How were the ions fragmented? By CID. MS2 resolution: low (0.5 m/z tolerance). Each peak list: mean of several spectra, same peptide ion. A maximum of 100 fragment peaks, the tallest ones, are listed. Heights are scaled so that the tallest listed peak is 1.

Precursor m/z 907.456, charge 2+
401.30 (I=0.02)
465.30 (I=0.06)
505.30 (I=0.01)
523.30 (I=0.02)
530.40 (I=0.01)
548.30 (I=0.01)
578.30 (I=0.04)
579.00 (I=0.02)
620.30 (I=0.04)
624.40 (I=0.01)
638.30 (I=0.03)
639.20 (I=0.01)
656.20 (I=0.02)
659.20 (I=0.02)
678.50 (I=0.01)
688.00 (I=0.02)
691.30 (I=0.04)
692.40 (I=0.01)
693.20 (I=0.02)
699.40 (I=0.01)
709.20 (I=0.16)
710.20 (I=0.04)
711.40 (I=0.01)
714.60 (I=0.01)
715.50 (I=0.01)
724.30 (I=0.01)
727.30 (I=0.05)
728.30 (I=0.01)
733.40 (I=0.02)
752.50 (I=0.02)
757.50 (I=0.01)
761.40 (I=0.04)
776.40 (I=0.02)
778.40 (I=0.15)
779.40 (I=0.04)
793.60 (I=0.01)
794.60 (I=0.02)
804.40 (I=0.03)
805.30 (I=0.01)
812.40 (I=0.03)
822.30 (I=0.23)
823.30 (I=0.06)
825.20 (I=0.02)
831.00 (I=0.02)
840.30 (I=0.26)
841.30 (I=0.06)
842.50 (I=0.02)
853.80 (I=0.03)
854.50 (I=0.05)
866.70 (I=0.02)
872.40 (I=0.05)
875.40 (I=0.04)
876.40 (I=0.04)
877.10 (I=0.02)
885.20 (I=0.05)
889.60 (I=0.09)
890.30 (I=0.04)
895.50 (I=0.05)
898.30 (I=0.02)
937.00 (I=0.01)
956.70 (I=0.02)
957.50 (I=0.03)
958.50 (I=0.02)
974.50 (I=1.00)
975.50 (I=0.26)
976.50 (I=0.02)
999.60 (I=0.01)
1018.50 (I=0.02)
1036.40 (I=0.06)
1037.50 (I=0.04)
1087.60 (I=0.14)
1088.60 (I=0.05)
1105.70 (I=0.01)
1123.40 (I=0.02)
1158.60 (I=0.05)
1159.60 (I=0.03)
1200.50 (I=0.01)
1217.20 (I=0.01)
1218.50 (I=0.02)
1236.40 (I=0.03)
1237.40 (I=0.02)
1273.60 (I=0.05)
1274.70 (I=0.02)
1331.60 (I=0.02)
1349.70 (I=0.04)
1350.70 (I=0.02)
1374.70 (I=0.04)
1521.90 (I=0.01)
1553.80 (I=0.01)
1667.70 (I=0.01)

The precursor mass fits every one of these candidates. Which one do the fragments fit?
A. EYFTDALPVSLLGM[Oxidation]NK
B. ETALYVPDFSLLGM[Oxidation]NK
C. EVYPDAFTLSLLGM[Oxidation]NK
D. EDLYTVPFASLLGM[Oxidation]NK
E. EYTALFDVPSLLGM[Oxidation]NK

A, which is EYFTDALPVSLLGM[Oxidation]NK. The b and y ions that match come to 24 for A, 12 for B, 14 for C, 11 for D and 16 for E.

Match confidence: confident
Labelled peaks: 465.30 [y4], 523.30 [b4-H2O], 578.30 [y5], 638.30 [b5-H2O], 639.20 [b5-H2O isotope], 691.30 [y6], 692.40 [y6 isotope], 709.20 [b6-H2O], 727.30 [b6], 728.30 [b6 isotope], 778.40 [y7], 779.40 [y7 isotope], 812.40 [a7], 822.30 [b7-H2O], 840.30 [b7], 841.30 [b7 isotope], 957.50 [y9-NH3], 958.50 [y9-NH3 isotope], 974.50 [y9], 975.50 [y9 isotope], 1018.50 [b9-H2O], 1036.40 [b9], 1037.50 [b9 isotope], 1087.60 [y10], 1088.60 [y10 isotope], 1158.60 [y11], 1159.60 [y11 isotope], 1273.60 [y12], 1274.70 [y12 isotope], 1349.70 [b12], 1350.70 [b12 isotope], 1374.70 [y13]